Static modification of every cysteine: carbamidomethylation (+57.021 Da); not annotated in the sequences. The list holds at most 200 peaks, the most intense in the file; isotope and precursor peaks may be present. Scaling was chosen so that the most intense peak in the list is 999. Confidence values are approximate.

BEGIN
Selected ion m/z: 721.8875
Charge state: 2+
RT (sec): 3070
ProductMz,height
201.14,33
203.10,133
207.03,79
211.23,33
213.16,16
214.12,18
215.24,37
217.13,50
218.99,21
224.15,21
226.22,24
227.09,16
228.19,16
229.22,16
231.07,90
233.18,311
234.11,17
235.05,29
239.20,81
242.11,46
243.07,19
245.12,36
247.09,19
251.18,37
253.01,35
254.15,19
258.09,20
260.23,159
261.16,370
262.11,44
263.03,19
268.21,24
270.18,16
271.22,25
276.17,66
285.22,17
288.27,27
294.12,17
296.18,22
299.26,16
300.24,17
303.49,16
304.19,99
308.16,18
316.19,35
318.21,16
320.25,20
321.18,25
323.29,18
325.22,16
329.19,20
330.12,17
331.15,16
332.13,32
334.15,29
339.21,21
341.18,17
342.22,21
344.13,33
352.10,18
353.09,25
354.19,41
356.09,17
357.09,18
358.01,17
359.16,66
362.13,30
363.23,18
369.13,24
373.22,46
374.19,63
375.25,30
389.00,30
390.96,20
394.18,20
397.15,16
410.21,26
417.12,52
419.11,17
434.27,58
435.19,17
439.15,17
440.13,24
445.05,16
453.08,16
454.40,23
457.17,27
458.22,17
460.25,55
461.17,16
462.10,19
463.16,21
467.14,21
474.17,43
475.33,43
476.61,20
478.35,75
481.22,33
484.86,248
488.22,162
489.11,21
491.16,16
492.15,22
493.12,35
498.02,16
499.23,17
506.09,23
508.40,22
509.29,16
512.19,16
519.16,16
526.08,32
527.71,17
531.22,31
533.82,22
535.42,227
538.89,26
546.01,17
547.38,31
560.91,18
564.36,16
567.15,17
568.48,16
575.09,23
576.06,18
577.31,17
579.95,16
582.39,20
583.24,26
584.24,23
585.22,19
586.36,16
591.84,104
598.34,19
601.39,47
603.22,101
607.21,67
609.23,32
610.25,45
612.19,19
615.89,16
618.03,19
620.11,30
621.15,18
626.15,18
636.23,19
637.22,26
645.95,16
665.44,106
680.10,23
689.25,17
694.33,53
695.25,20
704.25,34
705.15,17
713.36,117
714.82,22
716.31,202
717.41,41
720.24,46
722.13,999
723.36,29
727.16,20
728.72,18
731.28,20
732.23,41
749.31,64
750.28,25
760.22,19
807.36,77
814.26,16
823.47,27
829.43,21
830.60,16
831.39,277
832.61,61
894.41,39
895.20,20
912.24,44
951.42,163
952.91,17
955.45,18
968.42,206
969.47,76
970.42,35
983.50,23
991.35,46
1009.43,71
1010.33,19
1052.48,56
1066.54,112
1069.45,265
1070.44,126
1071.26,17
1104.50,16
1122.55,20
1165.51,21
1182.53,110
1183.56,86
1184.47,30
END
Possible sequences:
#1 IFITHDLDEALR (confident)
Formula: C65H103N17O20; Calculated mass: 1441.7565 Da; Matched intensity: 39%; Bond coverage: 9 of 11; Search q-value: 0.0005; Taxon: Bacillus subtilis; Precursor neutral mass: 1441.760 Da; Termini: one end was not made by the enzyme; Stretches of unproven order: A10-R12
Ions assigned:
261.16	b2
233.18	a2
831.39	y7
1069.45	y9
484.86	y8++
535.42	y9++
968.42	y8
716.31	y6
951.42	y8-NH3
488.22	y4
1070.44	y9 isotope
713.36	parent-H2O++
1066.54	b9-H2O
1182.53	y10
665.44	y11++
591.84	y10++
603.22	y5
1183.56	y10 isotope
969.47	y8 isotope
359.16	y3
374.19	b3
1052.48	y9-NH3
475.33	b4
717.41	y6 isotope
457.17	b4-H2O
489.11	y4 isotope
612.19	b5
955.45	b8
341.18	y3-H2O

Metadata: The specimen is from Bacillus subtilis subsp. subtilis NCIB 3610 = ATCC 6051 = DSM 10. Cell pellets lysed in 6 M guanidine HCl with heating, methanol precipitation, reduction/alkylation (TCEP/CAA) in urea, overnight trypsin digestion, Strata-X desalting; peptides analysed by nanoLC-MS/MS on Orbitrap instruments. Enzyme used for proteolysis: trypsin. Fragmentation = HCD. The fragment scans are low resolution (about ±0.5 m/z).